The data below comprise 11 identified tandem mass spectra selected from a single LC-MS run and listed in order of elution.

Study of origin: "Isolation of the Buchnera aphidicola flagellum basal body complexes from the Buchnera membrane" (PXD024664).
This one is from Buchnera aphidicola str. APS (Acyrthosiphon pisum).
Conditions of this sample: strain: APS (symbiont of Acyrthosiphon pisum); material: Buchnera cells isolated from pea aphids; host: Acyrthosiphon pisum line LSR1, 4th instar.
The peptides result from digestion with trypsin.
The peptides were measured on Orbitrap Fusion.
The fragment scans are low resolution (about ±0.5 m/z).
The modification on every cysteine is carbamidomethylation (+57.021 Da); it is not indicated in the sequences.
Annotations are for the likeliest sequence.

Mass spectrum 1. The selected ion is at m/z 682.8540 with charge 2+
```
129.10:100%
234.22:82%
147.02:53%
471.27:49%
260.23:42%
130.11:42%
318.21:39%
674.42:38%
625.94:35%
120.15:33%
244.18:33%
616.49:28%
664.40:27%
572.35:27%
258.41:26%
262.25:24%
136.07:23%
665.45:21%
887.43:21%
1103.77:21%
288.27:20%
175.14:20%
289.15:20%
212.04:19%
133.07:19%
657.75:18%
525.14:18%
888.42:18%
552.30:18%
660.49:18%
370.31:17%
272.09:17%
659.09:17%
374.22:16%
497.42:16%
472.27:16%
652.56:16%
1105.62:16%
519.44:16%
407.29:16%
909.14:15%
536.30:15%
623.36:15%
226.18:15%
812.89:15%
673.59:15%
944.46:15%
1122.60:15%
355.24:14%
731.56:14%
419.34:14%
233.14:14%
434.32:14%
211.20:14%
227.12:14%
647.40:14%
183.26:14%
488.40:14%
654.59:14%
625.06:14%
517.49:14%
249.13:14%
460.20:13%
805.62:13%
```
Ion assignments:
- y1, 147.02
- y2, 260.23
- y5, 572.35
- y9, 1103.77
- y10++, 625.94
- b2, 262.25
- b5, 664.40
- b9, 1105.62
- y1-H2O, 129.10
- y3-H2O, 355.24
- b2-H2O, 244.18
- b5-NH3, 647.40
- a2, 234.22
- immonium F, 120.15
Peptide: NFCKNEQAIIK (99%)
Matched intensity: 36%

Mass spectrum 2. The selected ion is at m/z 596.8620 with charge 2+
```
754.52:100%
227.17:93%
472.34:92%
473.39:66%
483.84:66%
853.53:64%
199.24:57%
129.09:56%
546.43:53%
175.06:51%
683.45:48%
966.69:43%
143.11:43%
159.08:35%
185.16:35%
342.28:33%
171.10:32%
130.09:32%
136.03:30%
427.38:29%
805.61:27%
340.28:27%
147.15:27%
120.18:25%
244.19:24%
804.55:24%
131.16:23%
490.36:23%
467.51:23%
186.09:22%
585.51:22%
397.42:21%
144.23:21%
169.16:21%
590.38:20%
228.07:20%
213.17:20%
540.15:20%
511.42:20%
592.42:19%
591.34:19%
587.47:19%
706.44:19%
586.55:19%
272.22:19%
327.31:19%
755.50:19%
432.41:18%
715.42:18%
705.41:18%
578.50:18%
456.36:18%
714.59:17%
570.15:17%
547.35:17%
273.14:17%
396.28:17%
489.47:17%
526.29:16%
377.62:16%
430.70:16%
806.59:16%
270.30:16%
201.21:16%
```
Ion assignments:
- y1, 175.06
- y4, 489.47
- y5, 546.43
- y6, 683.45
- y6++, 342.28
- y7, 754.52
- y8, 853.53
- y8++, 427.38
- y9, 966.69
- y9++, 483.84
- b2, 227.17
- b3, 340.28
- y2-H2O, 270.30
- a2, 199.24
- y5 iso1, 547.35
- y7 iso1, 755.50
Peptide: ILIVAHGNSLR (99%)
Matched intensity: 38%

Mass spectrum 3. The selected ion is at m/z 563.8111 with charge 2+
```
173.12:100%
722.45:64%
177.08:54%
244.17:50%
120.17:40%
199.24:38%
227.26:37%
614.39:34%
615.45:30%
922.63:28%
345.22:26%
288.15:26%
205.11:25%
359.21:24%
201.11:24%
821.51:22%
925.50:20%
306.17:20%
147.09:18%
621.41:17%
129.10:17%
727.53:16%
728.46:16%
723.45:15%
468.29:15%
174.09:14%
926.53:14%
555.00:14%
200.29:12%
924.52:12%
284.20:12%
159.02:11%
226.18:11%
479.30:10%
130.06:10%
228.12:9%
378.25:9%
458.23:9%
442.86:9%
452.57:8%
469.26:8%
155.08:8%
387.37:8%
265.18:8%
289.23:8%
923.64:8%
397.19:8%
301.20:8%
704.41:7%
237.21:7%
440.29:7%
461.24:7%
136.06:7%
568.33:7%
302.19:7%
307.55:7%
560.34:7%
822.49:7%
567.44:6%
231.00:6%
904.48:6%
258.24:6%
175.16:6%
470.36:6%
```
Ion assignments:
- y1, 147.09
- y2, 244.17
- y3, 345.22
- y4, 458.23
- y5, 621.41
- y6, 722.45
- y7, 821.51
- y8, 922.63
- b2, 205.11
- b3, 306.17
- y1-H2O, 129.10
- y2-H2O, 226.18
- y4-H2O, 440.29
- y6-H2O, 704.41
- y8-H2O, 904.48
- b3-H2O, 288.15
- a2, 177.08
- precursor-H2O++, 555.00
- immonium F, 120.17
- immonium Y, 136.06
- y6 iso1, 723.45
- y7 iso1, 822.49
- y8 iso1, 923.64
Peptide: GFTVTYLTPK (99%)
Matched intensity: 45%

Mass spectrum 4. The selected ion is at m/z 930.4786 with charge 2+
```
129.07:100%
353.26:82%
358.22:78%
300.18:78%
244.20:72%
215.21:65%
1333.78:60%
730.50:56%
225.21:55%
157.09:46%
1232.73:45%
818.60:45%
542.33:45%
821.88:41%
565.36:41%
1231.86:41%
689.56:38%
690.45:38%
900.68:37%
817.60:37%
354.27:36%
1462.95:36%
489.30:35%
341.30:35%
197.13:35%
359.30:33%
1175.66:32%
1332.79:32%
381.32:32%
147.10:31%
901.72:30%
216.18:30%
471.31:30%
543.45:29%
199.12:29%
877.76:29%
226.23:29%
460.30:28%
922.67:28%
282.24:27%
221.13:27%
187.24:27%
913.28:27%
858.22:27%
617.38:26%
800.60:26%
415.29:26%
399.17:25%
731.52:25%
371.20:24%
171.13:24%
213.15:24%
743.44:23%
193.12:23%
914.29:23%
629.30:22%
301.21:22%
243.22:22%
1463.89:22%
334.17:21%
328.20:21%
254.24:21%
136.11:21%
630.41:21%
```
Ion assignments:
- y1, 147.10
- y2, 244.20
- y3, 358.22
- y4, 471.31
- y5, 542.33
- y6, 689.56
- y7, 817.60
- y12, 1231.86
- y13, 1332.79
- b2, 243.22
- b3, 300.18
- b4, 399.17
- b6, 629.30
- b8, 743.44
- y1-H2O, 129.07
- b2-H2O, 225.21
- b3-H2O, 282.24
- b4-H2O, 381.32
- a2, 215.21
- a4, 371.20
- y16-H2O++ or y7-NH3, 800.60
Peptide: EIGVETGGSNVQFAINPK (99%)
Matched intensity: 39%

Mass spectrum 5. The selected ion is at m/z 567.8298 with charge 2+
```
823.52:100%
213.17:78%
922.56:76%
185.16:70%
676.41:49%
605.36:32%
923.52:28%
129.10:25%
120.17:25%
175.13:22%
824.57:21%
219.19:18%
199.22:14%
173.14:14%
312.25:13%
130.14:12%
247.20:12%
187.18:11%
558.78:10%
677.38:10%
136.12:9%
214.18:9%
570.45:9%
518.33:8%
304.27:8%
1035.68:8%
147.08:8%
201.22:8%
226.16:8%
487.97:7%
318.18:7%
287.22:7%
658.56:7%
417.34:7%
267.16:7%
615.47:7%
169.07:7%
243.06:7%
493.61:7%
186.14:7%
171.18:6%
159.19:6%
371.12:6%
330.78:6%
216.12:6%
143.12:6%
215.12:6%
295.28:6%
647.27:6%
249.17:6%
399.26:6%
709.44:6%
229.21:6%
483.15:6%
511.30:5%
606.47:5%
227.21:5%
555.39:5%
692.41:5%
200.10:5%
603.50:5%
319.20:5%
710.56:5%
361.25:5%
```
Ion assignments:
- y1, 175.13
- y2, 304.27
- y3, 417.34
- y4, 518.33
- y5, 605.36
- y6, 676.41
- y7, 823.52
- y8, 922.56
- y9, 1035.68
- b2, 213.17
- b3, 312.25
- y2-NH3, 287.22
- y3-H2O, 399.26
- a2, 185.16
- precursor-H2O++, 558.78
- immonium F, 120.17
- y5 iso1, 606.47
- y6 iso1, 677.38
- y7 iso1, 824.57
- y8 iso1, 923.52
Peptide: VLVFASTLER (99%)
Matched intensity: 63%

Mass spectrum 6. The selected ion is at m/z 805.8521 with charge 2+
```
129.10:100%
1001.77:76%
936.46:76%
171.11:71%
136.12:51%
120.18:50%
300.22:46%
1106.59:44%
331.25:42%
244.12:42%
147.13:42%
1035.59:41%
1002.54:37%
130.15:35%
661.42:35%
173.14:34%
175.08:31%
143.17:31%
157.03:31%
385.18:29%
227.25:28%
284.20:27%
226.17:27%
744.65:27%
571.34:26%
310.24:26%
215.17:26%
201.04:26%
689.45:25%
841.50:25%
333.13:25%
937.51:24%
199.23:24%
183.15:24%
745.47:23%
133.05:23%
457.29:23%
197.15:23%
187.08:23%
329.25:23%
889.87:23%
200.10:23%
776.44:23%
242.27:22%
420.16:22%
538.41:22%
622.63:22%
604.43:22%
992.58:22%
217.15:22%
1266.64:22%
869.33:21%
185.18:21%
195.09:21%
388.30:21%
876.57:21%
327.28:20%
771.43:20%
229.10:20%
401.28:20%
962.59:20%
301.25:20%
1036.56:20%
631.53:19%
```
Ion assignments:
- y1, 147.13
- y2, 310.24
- y3, 457.29
- y4, 604.43
- y5, 661.42
- y6, 776.44
- y7, 936.46
- y8, 1035.59
- y9, 1106.59
- y10, 1266.64
- b2, 157.03
- b3, 244.12
- b3-H2O, 226.17
- b4-H2O, 327.28
- a2 or y1-H2O, 129.10
- immonium F, 120.18
- immonium Y, 136.12
- y7 iso1, 937.51
- y8 iso1, 1036.56
Peptide: GVSTCAVCDGFFYK (99%)
Matched intensity: 37%

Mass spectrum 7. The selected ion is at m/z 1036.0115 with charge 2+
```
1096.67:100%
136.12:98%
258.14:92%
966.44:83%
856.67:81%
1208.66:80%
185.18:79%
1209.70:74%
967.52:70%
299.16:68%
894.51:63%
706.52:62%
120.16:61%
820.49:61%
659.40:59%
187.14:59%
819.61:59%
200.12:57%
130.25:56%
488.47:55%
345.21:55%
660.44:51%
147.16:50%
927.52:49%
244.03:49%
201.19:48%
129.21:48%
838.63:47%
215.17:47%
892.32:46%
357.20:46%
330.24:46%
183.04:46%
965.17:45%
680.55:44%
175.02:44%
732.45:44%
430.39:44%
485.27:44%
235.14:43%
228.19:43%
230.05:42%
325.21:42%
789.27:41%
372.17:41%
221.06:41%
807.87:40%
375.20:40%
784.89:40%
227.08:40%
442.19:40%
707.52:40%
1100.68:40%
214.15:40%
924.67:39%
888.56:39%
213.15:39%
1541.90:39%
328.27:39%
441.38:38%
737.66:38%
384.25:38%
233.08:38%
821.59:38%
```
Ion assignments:
- y1, 147.16
- y4, 488.47
- y6, 659.40
- y8, 966.44
- y10, 1208.66
- y13, 1541.90
- b3, 258.14
- b4, 345.21
- b5-H2O, 384.25
- immonium F, 120.16
- immonium Y, 136.12
- y10 iso1, 1209.70
Peptide: LGSSGGAGYIIEFCGNVIEK (90%)
Matched intensity: 24%

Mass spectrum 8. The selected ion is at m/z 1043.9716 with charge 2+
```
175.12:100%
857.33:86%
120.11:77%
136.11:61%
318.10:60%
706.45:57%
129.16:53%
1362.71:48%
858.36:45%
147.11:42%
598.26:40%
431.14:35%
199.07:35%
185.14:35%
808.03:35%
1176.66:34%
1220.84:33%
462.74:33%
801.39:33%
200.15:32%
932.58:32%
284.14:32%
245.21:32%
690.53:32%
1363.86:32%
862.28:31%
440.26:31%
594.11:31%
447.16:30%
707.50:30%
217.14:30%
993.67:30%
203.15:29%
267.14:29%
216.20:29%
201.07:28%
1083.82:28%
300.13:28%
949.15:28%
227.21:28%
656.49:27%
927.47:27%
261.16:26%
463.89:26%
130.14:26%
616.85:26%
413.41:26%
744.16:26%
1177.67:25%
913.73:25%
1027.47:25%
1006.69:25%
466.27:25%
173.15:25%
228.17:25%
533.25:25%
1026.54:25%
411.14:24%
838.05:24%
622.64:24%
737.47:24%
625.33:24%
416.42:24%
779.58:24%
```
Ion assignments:
- y1, 147.11
- y6, 690.53
- y8, 932.58
- y10, 1176.66
- y11, 1362.71
- b4, 431.14
- y1-H2O, 129.16
- b4-H2O, 413.41
- immonium F, 120.11
- y10 iso1, 1177.67
- y11 iso1, 1363.86
Peptide: IDSDFFWEDNQNNTITK (90%)
Matched intensity: 20%

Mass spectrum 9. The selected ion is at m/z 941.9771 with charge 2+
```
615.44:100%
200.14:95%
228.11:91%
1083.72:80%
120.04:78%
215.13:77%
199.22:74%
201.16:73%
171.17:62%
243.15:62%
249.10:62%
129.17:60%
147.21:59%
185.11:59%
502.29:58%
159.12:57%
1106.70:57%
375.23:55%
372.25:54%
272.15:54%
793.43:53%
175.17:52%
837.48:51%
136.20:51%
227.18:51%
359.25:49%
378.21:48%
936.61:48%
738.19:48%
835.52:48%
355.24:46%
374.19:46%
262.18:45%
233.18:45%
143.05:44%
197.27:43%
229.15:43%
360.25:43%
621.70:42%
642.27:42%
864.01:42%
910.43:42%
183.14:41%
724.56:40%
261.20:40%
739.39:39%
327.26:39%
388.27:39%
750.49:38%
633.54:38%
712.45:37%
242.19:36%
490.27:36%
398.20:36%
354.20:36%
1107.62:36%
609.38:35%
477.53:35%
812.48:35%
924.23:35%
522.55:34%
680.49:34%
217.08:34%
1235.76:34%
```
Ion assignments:
- y1, 147.21
- y2, 262.18
- y3, 375.23
- y5, 609.38
- y7, 837.48
- y8, 936.61
- y10, 1106.70
- y11, 1235.76
- b2, 171.17
- b3, 272.15
- y1-H2O, 129.17
- b4-H2O, 355.24
- immonium F, 120.04
- y10 iso1, 1107.62
Peptide: AVTTGM[+15.9949]AEGIVVESFLDK (99%)
Matched intensity: 23%

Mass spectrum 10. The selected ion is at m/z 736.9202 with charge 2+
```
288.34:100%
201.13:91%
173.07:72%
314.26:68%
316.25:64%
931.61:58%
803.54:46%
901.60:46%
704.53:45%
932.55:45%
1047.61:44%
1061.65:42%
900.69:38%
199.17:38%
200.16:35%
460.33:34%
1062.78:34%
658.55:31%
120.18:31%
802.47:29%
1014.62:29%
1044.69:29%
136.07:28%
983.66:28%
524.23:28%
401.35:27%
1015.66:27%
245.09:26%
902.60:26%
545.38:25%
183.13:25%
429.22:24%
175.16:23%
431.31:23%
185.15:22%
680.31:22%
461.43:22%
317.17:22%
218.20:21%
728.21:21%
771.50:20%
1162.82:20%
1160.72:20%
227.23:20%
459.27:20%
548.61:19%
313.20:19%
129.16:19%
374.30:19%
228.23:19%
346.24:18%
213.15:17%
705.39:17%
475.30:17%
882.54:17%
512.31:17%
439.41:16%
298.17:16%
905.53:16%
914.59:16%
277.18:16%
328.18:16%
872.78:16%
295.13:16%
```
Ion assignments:
- y1, 175.16
- y2, 288.34
- y6, 704.53
- y7, 803.54
- y8, 931.61
- y9, 1044.69
- b2, 201.13
- b3, 316.25
- b4, 429.22
- b9, 983.66
- y8-NH3, 914.59
- b2-H2O, 183.13
- b3-H2O, 298.17
- a2, 173.07
- a4, 401.35
- precursor-H2O++, 728.21
- y6 iso1, 705.39
Peptide: ISDLIQVTLSDIR (99%)
Matched intensity: 37%

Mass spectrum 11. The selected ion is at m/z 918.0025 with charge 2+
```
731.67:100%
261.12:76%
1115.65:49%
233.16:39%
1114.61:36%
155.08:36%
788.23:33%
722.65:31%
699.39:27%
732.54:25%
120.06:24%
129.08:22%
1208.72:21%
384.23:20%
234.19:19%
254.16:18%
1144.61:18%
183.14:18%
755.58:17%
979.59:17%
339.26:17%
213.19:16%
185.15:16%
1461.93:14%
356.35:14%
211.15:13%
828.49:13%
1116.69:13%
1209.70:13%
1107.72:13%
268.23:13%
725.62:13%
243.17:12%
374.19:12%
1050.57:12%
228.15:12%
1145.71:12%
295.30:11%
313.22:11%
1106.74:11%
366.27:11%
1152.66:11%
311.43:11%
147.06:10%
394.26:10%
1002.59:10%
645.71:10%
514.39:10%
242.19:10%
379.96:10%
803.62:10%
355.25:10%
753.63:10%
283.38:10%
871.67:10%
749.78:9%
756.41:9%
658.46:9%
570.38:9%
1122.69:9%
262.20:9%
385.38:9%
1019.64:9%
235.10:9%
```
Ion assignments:
- y1, 147.06
- y6, 722.65
- y9, 979.59
- y10, 1050.57
- y12, 1208.72
- y15, 1461.93
- y15++, 731.67
- y16++, 788.23
- b2, 261.12
- b3, 374.19
- y1-H2O, 129.08
- b2-H2O, 243.17
- b3-H2O, 356.35
- a2, 233.16
- immonium F, 120.06
- y12 iso1, 1209.70
Peptide: IFLPGVGTASAVM[+15.9949]DLLSK (90%)
Matched intensity: 39%